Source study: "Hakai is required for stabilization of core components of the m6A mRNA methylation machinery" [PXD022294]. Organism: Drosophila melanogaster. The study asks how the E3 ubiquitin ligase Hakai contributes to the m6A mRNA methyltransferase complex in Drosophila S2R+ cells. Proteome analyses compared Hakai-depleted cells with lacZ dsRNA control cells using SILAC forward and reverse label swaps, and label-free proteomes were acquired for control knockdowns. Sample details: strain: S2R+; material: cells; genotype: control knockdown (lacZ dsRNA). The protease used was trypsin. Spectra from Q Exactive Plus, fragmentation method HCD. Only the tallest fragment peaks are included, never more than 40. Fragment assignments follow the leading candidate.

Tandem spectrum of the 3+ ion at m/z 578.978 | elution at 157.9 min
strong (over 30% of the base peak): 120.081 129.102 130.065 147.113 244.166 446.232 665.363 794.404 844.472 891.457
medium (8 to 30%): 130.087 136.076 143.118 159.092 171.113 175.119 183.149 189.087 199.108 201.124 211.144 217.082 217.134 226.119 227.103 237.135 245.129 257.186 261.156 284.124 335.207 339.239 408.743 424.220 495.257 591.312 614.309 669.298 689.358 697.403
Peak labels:
120.081 → immonium F
129.102 → y1-H2O
130.087 → y1-NH3
136.076 → immonium Y
143.118 → internal GL-CO
147.113 → y1
159.092 → immonium W
171.113 → internal GL
183.149 → internal PI-CO
199.108 → internal PE-CO
211.144 → internal PI
217.134 → a2
227.103 → internal PE
245.129 → b2
261.156 → y2
284.124 → internal PEG
339.239 → internal PIK
424.220 → y3
446.232 → y8++
495.257 → y4
591.312 → y5-NH3
665.363 → y6
689.358 → y12++
697.403 → internal PIKWTA
794.404 → y7
844.472 → b7
891.457 → y8
Possible sequences:
  FPIKWTAPEGLAYNK, 99%
Elemental formula: C84H123N19O21 | Monoisotopic mass: 1733.9141 Da | From protein: Tyrosine-protein kinase Abl (Abl, P00522) | Protein's organism: Drosophila melanogaster